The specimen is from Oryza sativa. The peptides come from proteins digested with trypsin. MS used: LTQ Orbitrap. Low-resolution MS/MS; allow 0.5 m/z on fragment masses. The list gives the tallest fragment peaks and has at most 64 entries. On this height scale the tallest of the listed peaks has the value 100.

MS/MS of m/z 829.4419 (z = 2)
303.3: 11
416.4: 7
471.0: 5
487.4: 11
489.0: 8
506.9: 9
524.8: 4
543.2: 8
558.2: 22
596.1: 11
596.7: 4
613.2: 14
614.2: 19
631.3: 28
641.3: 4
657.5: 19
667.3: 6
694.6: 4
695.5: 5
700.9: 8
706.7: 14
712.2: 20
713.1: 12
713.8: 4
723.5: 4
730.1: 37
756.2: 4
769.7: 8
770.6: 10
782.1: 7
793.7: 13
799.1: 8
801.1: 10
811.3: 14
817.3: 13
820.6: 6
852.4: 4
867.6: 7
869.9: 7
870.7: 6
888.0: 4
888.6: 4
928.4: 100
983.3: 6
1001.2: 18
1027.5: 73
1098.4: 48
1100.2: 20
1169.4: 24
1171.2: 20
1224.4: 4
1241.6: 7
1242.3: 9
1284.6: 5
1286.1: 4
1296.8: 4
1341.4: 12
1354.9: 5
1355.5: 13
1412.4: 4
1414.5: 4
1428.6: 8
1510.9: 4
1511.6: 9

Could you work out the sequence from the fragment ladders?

Charge 2+ and m/z 829.4419 put the neutral mass of the precursor at 1656.869 Da.

y ions read from the C-terminal end; the starting point is water plus a proton (19.018):
y ion 303.3: +284.3 = a gap (could be F + H, or H + M(+15.99), or K/Q + R, in either order)
y ion 416.4: +113.1 = L/I
y ion 487.4: +71.0 = A
y ion 558.2: +70.8 = A
y ion 657.5: +99.3 = V
y ion 770.6: +113.1 = L/I
y ion 928.4: +157.8 = a gap (could be A + S, or G + T, in either order)
y ion 1027.5: +99.1 = V
y ion 1098.4: +70.9 = A
y ion 1169.4: +71.0 = A
y ion 1284.6: +115.2 = D
y ion 1341.4: +56.8 = G
y ion 1428.6: +87.2 = S
Beyond the last y ion, up to the whole peptide (MH+): 229.3 = a gap (could be D + N, or K/Q + T, in either order)

b series, read from the N-terminus, starting from a proton (1.007):
b ion 489.0: +488.0 = an unread stretch
b ion 631.3: +142.3 = maybe A + A
b ion 730.1: +98.8 = V
b ion 817.3: +87.2 = S
b ion 1001.2: +183.9 = a gap (could be A + L/I, or P + S, in either order)
b ion 1100.2: +99.0 = V
b ion 1171.2: +71.0 = A
b ion 1242.3: +71.1 = A
b ion 1355.5: +113.2 = L/I
b ion 1412.4: +56.9 = G
b ion 1511.6: +99.2 = V
Step from the last b ion to MH+ less water: 128.3 = K/Q

Between the cleavages of b 817.3 and y 770.6, by the precursor mass: 71.0 = A

These singly charged ions give only part of the sequence: (229.3 Da)SGDAAVSALVAALGV(K/Q). I and L are not distinguished.

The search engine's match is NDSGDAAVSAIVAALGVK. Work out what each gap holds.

229.3: ND, 229.070 by calculation
Calculated mass 1656.868 Da; observed 1656.869 Da.

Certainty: 99%
Peaks accounted for:
303.3	y3
416.4	y4
487.4	y5
558.2	y6
657.5	y7
770.6	y8
928.4	y10
1027.5	y11
1098.4	y12
1169.4	y13
1284.6	y14
1341.4	y15
1428.6	y16
489.0	b5
631.3	b7
730.1	b8
817.3	b9
1001.2	b11
1100.2	b12
1171.2	b13
1242.3	b14
1355.5	b15
1412.4	b16
1511.6	b17
471.0	b5-H2O
543.2	b6-NH3
613.2	b7-H2O
614.2	b7-NH3
712.2	b8-H2O
799.1	b9-H2O
983.3	b11-H2O
1224.4	b14-H2O